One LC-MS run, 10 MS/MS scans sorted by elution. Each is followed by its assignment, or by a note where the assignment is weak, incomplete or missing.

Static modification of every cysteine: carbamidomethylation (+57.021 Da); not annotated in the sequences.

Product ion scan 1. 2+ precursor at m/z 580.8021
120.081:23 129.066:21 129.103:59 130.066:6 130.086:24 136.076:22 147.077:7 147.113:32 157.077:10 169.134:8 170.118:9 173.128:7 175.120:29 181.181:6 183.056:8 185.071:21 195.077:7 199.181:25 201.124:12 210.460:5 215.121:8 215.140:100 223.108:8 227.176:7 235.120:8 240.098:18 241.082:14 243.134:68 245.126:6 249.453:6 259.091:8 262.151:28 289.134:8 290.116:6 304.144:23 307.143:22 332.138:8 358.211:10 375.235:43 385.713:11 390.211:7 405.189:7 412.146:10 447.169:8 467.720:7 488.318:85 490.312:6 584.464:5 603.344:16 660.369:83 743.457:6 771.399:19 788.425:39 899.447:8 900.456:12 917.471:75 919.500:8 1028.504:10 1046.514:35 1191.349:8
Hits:
  IEEQGDILSR selected as M+1, high
Fragment annotation: 175.120 (y(1)) | 262.151 (y(2)) | 375.235 (y(3)) | 488.318 (y(4)) | 603.344 (y(5)) | 660.369 (y(6)) | 788.425 (y(7)) | 917.471 (y(8)) | 1046.514 (y(9)) | 243.134 (b(2)) | 245.126 (y(2)-NH3) | 358.211 (y(3)-NH3) | 771.399 (y(7)-NH3) | 385.713 (y(7)-H2O^2) | 1028.504 (y(9)-H2O) | 215.140 (a(2)) | 173.128 (internal LS-CO) | 199.181 (internal IL-CO) | 201.124 (internal LS) | 227.176 (internal IL) | 241.082 (internal EE-H2O) | 259.091 (internal EE)

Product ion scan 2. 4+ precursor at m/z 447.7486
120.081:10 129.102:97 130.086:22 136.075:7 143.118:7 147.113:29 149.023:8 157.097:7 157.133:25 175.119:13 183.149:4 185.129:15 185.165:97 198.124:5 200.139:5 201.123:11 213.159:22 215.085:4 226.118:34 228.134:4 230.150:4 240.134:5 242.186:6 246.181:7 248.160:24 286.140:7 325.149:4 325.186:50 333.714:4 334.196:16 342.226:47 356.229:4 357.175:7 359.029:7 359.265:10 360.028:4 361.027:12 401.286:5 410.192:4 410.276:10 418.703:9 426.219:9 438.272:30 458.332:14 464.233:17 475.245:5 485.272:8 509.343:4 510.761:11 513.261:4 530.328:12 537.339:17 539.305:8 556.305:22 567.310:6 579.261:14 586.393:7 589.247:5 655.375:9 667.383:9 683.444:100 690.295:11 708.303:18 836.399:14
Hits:
  AKGVEAVLAIKEN[Deamidated]SETK, high
Fragment annotation: 147.113 (y(1)) | 248.160 (y(2)) | 464.233 (y(4)) | 579.261 (y(5)) | 708.303 (y(6)) | 836.399 (y(7)) | 418.703 (y(7)^2) | 475.245 (y(8)^2) | 510.761 (y(9)^2) | 567.310 (y(10)^2) | 200.139 (b(2)) | 356.229 (b(4)) | 485.272 (b(5)) | 556.305 (b(6)) | 655.375 (b(7)) | 129.102 (y(1)-H2O) | 130.086 (y(1)-NH3) | 230.150 (y(2)-H2O) | 690.295 (y(6)-H2O) | 410.192 (y(7)-NH3^2) | 240.134 (b(3)-NH3) | 120.081 (b(3)-H2O^2) | 286.140 (internal GVE) | 357.175 (internal GVEA)

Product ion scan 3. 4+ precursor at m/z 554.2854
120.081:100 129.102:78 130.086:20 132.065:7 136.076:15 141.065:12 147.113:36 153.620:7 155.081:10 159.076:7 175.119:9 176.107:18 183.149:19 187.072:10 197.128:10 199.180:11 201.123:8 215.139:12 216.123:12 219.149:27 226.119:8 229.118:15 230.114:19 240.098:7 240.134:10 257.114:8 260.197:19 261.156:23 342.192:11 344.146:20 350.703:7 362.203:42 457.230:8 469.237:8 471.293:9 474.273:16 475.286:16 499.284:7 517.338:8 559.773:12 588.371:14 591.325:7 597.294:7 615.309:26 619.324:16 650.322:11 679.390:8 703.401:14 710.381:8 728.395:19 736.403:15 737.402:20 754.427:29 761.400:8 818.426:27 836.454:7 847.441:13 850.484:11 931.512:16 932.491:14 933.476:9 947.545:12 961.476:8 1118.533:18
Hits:
  FVIHTVGPIMGEGNEDEKLK selected as M+1, fairly high
Fragment annotation: 147.113 (y(1)) | 260.197 (y(2)) | 517.338 (y(4)) | 761.400 (y(6)) | 1118.533 (y(10)) | 559.773 (y(10)^2) | 754.427 (b(7)) | 129.102 (y(1)-H2O) | 130.086 (y(1)-NH3) | 679.390 (b(6)-H2O) | 219.149 (a(2)) | 120.081 (immonium F)

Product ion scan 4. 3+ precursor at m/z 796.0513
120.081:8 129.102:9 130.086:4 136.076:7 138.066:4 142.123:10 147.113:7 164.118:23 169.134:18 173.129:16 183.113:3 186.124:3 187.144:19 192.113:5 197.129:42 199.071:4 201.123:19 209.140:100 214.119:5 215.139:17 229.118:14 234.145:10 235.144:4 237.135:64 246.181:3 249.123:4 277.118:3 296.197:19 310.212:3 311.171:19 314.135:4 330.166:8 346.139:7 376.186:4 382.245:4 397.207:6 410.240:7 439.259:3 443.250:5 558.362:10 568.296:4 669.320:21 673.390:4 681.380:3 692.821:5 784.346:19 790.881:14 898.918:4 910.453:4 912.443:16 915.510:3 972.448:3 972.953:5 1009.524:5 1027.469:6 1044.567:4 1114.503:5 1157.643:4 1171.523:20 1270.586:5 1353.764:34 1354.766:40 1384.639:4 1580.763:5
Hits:
  ITVEFSEPVNVGSNEN[Deamidated]GSGAYSK, fairly high
Fragment annotation: 147.113 (y(1)) | 234.145 (y(2)) | 397.207 (y(3)) | 669.320 (y(7)) | 784.346 (y(8)) | 215.139 (b(2)) | 443.250 (b(4)) | 129.102 (y(1)-H2O) | 130.086 (y(1)-NH3) | 197.129 (b(2)-H2O) | 296.197 (b(3)-H2O) | 187.144 (a(2)) | 311.171 (internal PVN) | 314.135 (internal SEP) | 330.166 (internal TVE) | 376.186 (internal VEF) | 410.240 (internal PVNV) | 120.081 (immonium F) | 136.076 (immonium Y)

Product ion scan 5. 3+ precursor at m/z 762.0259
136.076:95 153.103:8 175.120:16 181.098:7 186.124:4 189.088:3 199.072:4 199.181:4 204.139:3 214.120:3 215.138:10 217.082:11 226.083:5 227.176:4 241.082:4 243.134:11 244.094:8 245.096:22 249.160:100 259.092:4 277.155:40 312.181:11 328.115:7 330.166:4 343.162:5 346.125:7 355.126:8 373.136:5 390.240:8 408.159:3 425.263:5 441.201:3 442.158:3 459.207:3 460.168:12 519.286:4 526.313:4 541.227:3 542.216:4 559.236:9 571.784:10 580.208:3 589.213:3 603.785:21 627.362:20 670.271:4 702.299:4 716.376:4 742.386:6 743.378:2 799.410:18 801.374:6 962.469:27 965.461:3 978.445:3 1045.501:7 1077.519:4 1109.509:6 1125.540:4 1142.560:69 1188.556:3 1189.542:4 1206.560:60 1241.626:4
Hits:
  YILESEENVPM[Oxidation]YGDTTIHR selected as M+1, high
Fragment annotation: 175.120 (y(1)) | 312.181 (y(2)) | 425.263 (y(3)) | 526.313 (y(4)) | 627.362 (y(5)) | 742.386 (y(6)) | 799.410 (y(7)) | 962.469 (y(8)) | 1109.509 (y(9)) | 1206.560 (y(10)) | 603.785 (y(10)^2) | 277.155 (b(2)) | 390.240 (b(3)) | 519.286 (b(4)) | 978.445 (b(8)) | 1077.519 (b(9)) | 1142.560 (y(10)-CH4SO) | 1188.556 (y(10)-H2O) | 1189.542 (y(10)-NH3) | 571.784 (y(10)-CH4SO^2) | 1241.626 (y(11)-CH4SO) | 249.160 (a(2)) | 186.124 (internal NV-CO) | 189.088 (internal ES-CO) | 199.072 (internal ES-H2O) | 199.181 (internal IL-CO) | 214.120 (internal NV) | 215.138 (internal TI) | 217.082 (internal ES) | 226.083 (internal EN-H2O) | 227.176 (internal IL) | 241.082 (internal EE-H2O) | 243.134 (internal LE) | 244.094 (internal EN) | 245.096 (internal PM[Oxidation]) | 259.092 (internal EE) | 328.115 (internal ESE-H2O) | 330.166 (internal LES) | 343.162 (internal ENV) | 346.125 (internal ESE) | 355.126 (internal EEN-H2O) | 373.136 (internal EEN) | 408.159 (internal PM[Oxidation]Y) | 459.207 (internal LESE) | 460.168 (internal SEEN) | 580.208 (internal PM[Oxidation]YGD) | 136.076 (immonium Y)

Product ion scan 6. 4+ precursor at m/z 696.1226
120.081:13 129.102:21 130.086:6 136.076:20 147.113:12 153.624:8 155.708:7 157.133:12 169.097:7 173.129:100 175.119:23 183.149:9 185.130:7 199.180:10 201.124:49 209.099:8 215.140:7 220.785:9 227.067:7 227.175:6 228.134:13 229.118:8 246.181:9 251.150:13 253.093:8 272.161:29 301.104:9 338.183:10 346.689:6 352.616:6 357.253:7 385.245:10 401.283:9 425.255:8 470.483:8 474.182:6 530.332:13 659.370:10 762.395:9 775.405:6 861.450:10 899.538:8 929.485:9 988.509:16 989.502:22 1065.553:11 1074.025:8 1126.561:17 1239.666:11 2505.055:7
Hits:
  SLALLHNQGSGHTLIIHSQN[Deamidated]EEIIR, low
  SLALLHN[Deamidated]QGSGHTLIIHSQNEEIIR, very low
  SLALLHNQGSGHTLIIHSQ[Deamidated]NEEIIR, very low
  SLALLHNQ[Deamidated]GSGHTLIIHSQNEEIIR, very low
Fragment annotation, taking the likeliest candidate: 175.119 (y(1)) | 401.283 (y(3)) | 530.332 (y(4)) | 659.370 (y(5)) | 989.502 (y(8)) | 1126.561 (y(9)) | 1074.025 (y(19)^2) | 201.124 (b(2)) | 272.161 (b(3)) | 385.245 (b(4)) | 775.405 (y(13)-NH3^2) | 1065.553 (y(19)-NH3^2) | 173.129 (a(2)) | 357.253 (a(4)) | 157.133 (internal LA-CO) | 185.130 (internal LA) | 199.180 (internal LL-CO) | 215.140 (internal TL) | 227.175 (internal LL) | 251.150 (internal LH) | 338.183 (internal IHS)

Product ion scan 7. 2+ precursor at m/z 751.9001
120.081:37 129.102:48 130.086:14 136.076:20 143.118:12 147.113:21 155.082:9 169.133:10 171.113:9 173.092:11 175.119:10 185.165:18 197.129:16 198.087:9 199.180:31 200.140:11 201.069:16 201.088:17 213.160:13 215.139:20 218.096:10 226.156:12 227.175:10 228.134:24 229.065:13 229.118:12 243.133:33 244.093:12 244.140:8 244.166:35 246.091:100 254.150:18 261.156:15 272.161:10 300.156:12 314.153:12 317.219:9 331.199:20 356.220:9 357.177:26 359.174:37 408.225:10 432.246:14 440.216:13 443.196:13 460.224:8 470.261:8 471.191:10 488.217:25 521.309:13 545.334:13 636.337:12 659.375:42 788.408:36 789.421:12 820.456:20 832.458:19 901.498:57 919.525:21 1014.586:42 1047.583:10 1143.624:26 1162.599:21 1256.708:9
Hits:
  MNLEIIEGGITSPK selected as M+1, high
Fragment annotation: 147.113 (y(1)) | 244.166 (y(2)) | 331.199 (y(3)) | 432.246 (y(4)) | 545.334 (y(5)) | 659.375 (y(7)) | 788.408 (y(8)) | 901.498 (y(9)) | 1014.586 (y(10)) | 1143.624 (y(11)) | 1256.708 (y(12)) | 246.091 (b(2)) | 359.174 (b(3)) | 488.217 (b(4)) | 129.102 (y(1)-H2O) | 130.086 (y(1)-NH3) | 226.156 (y(2)-H2O) | 229.065 (b(2)-NH3) | 471.191 (b(4)-NH3) | 218.096 (a(2)) | 460.224 (a(4)) | 143.118 (internal GI-CO) | 171.113 (internal GI) | 197.129 (internal IT-H2O) | 199.180 (internal II-CO) | 200.140 (internal NL-CO) | 215.139 (internal IT) | 227.175 (internal II) | 228.134 (internal NL) | 243.133 (internal LE) | 244.093 (internal EGG) | 254.150 (internal GIT-H2O) | 272.161 (internal GIT) | 300.156 (internal IEG) | 356.220 (internal LEI) | 357.177 (internal NLE) | 470.261 (internal NLEI)

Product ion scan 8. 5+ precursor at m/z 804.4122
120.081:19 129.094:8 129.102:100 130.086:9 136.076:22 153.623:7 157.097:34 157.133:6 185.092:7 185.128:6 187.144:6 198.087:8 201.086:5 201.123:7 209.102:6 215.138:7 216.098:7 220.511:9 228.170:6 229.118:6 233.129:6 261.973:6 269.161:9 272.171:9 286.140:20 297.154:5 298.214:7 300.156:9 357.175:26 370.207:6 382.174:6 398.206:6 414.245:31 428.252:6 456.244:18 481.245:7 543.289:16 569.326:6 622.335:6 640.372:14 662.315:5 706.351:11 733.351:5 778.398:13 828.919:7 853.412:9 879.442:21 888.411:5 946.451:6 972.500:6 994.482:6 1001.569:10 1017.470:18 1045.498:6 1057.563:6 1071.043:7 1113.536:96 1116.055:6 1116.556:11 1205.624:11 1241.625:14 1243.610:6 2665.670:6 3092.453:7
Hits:
  LDNLIAFVDANGLQIDGPCEEVMSAYPISDKFKAFK selected as M+2, low
  LDNLIAFVDAN[Deamidated]GLQIDGPCEEVMSAYPISDKFKAFK selected as M+1, very low
Fragment annotation, taking the likeliest candidate: 229.118 (b(2)) | 456.244 (b(4)) | 569.326 (b(5)) | 640.372 (b(6)) | 1243.610 (b(12)) | 1241.625 (b(34)^3) | 129.102 (y(1)-H2O) | 130.086 (y(1)-NH3) | 201.123 (a(2)) | 428.252 (a(4)) | 120.081 (immonium F) | 136.076 (immonium Y)

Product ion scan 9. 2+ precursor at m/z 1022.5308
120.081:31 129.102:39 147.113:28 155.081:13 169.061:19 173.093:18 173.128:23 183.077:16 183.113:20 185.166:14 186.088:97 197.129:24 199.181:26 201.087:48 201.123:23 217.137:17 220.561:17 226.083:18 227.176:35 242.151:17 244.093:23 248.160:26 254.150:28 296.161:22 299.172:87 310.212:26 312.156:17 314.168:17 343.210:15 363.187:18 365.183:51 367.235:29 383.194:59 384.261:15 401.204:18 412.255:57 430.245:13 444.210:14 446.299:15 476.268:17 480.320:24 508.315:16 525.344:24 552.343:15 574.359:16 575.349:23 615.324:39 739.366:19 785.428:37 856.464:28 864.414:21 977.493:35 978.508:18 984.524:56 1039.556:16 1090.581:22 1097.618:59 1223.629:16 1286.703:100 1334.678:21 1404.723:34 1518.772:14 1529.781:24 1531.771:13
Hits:
  EALSLNEPVIIECVIDTK selected as M+1, fairly high
Fragment annotation: 147.113 (y(1)) | 248.160 (y(2)) | 363.187 (y(3)) | 476.268 (y(4)) | 575.349 (y(5)) | 864.414 (y(7)) | 977.493 (y(8)) | 1090.581 (y(9)) | 1286.703 (y(11)) | 1529.781 (y(13)) | 201.087 (b(2)) | 314.168 (b(3)) | 401.204 (b(4)) | 129.102 (y(1)-H2O) | 856.464 (y(15)-H2O^2) | 183.077 (b(2)-H2O) | 296.161 (b(3)-H2O) | 383.194 (b(4)-H2O) | 739.366 (b(7)-H2O) | 173.093 (a(2)) | 310.212 (internal PVI) | 444.210 (internal SLNE) | 552.343 (internal PVIIE)

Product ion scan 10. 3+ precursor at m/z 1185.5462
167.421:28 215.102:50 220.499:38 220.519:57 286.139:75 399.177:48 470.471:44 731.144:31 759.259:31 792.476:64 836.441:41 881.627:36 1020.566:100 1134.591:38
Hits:
  VDAIGAGDQGMMFGFATNETPEYMPMPINLAHK selected as M+1, low
Fragment annotation: 792.476 (y(7)) | 1020.566 (y(9)) | 215.102 (b(2)) | 286.139 (b(3)) | 1134.591 (y(10)-NH3)

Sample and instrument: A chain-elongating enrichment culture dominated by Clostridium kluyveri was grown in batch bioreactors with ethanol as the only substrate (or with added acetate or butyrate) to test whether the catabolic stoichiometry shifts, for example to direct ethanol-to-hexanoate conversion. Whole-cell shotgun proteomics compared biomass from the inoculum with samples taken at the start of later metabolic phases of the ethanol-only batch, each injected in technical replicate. Sample details: organism: Clostridium kluyveri-dominated enrichment culture; material: cell pellet; medium: mineral medium. Protein cleavage by trypsin. Setup: Q Exactive, HCD.